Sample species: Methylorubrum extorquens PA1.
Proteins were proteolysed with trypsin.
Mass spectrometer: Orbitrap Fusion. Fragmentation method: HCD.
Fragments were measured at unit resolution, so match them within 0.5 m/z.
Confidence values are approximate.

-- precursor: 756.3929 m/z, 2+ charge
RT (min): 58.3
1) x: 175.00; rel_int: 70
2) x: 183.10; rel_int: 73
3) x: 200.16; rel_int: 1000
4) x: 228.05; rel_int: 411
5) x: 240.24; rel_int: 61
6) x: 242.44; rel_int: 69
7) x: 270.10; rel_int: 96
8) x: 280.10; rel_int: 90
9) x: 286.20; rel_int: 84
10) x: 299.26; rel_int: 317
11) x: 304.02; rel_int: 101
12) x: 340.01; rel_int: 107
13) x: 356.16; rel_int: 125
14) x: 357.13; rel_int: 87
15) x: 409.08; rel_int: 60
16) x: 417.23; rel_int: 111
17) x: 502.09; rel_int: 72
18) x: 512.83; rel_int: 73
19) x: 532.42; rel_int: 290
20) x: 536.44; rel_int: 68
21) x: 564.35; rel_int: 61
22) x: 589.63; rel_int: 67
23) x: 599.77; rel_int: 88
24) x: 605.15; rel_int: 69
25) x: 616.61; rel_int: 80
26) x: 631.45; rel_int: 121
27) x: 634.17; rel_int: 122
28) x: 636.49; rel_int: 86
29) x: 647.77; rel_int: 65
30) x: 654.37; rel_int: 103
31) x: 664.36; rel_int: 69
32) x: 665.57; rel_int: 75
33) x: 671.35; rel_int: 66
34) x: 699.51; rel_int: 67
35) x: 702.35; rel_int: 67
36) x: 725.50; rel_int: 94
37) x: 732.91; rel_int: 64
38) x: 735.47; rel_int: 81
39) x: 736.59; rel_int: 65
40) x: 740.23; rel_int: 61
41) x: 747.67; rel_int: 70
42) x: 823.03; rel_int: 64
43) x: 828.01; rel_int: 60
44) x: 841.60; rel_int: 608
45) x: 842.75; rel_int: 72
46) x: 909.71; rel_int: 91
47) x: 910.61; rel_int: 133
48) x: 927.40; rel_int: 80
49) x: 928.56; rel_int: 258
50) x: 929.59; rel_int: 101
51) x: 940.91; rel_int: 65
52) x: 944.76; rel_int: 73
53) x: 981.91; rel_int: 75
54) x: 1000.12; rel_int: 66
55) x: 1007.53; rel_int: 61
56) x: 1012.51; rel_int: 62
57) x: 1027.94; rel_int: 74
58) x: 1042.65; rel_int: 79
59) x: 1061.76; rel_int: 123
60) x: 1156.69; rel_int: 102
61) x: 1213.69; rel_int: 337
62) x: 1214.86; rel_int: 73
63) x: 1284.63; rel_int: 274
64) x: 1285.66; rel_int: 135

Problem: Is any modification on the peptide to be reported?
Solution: Nope.

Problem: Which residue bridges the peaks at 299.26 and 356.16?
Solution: Subtraction gives 56.90, which matches the residue mass of glycine (G) (57.02).

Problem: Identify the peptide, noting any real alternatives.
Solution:
1. NIAGNNSPLVDLER: firm, 99%

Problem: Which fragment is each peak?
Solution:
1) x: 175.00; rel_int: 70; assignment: y(1)
2) x: 183.10; rel_int: 73; assignment: ?
3) x: 200.16; rel_int: 1000; assignment: a(2)
4) x: 228.05; rel_int: 411; assignment: b(2)
5) x: 240.24; rel_int: 61; assignment: ?
6) x: 242.44; rel_int: 69; assignment: ?
7) x: 270.10; rel_int: 96; assignment: ?
8) x: 280.10; rel_int: 90; assignment: ?
9) x: 286.20; rel_int: 84; assignment: y(2)-H2O
10) x: 299.26; rel_int: 317; assignment: b(3)
11) x: 304.02; rel_int: 101; assignment: y(2)
12) x: 340.01; rel_int: 107; assignment: ?
13) x: 356.16; rel_int: 125; assignment: b(4)
14) x: 357.13; rel_int: 87; assignment: ?
15) x: 409.08; rel_int: 60; assignment: ?
16) x: 417.23; rel_int: 111; assignment: y(3)
17) x: 502.09; rel_int: 72; assignment: ?
18) x: 512.83; rel_int: 73; assignment: ?
19) x: 532.42; rel_int: 290; assignment: y(4)
20) x: 536.44; rel_int: 68; assignment: ?
21) x: 564.35; rel_int: 61; assignment: ?
22) x: 589.63; rel_int: 67; assignment: ?
23) x: 599.77; rel_int: 88; assignment: ?
24) x: 605.15; rel_int: 69; assignment: ?
25) x: 616.61; rel_int: 80; assignment: ?
26) x: 631.45; rel_int: 121; assignment: y(5)
27) x: 634.17; rel_int: 122; assignment: y(12)-H2O++
28) x: 636.49; rel_int: 86; assignment: ?
29) x: 647.77; rel_int: 65; assignment: ?
30) x: 654.37; rel_int: 103; assignment: b(7)-NH3
31) x: 664.36; rel_int: 69; assignment: ?
32) x: 665.57; rel_int: 75; assignment: ?
33) x: 671.35; rel_int: 66; assignment: b(7)
34) x: 699.51; rel_int: 67; assignment: y(13)++
35) x: 702.35; rel_int: 67; assignment: ?
36) x: 725.50; rel_int: 94; assignment: ?
37) x: 732.91; rel_int: 64; assignment: ?
38) x: 735.47; rel_int: 81; assignment: ?
39) x: 736.59; rel_int: 65; assignment: ?
40) x: 740.23; rel_int: 61; assignment: ?
41) x: 747.67; rel_int: 70; assignment: prec-H2O++
42) x: 823.03; rel_int: 64; assignment: ?
43) x: 828.01; rel_int: 60; assignment: ?
44) x: 841.60; rel_int: 608; assignment: y(7)
45) x: 842.75; rel_int: 72; assignment: y(7) 13C
46) x: 909.71; rel_int: 91; assignment: ?
47) x: 910.61; rel_int: 133; assignment: y(8)-H2O
48) x: 927.40; rel_int: 80; assignment: ?
49) x: 928.56; rel_int: 258; assignment: y(8)
50) x: 929.59; rel_int: 101; assignment: y(8) 13C
51) x: 940.91; rel_int: 65; assignment: ?
52) x: 944.76; rel_int: 73; assignment: ?
53) x: 981.91; rel_int: 75; assignment: ?
54) x: 1000.12; rel_int: 66; assignment: ?
55) x: 1007.53; rel_int: 61; assignment: ?
56) x: 1012.51; rel_int: 62; assignment: ?
57) x: 1027.94; rel_int: 74; assignment: ?
58) x: 1042.65; rel_int: 79; assignment: y(9)
59) x: 1061.76; rel_int: 123; assignment: ?
60) x: 1156.69; rel_int: 102; assignment: y(10)
61) x: 1213.69; rel_int: 337; assignment: y(11)
62) x: 1214.86; rel_int: 73; assignment: y(11) 13C
63) x: 1284.63; rel_int: 274; assignment: y(12)
64) x: 1285.66; rel_int: 135; assignment: y(12) 13C

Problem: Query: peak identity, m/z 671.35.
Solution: The signal at m/z 671.35 corresponds to b(7), namely the first 7 residues (NIAGNNS), charge 1+.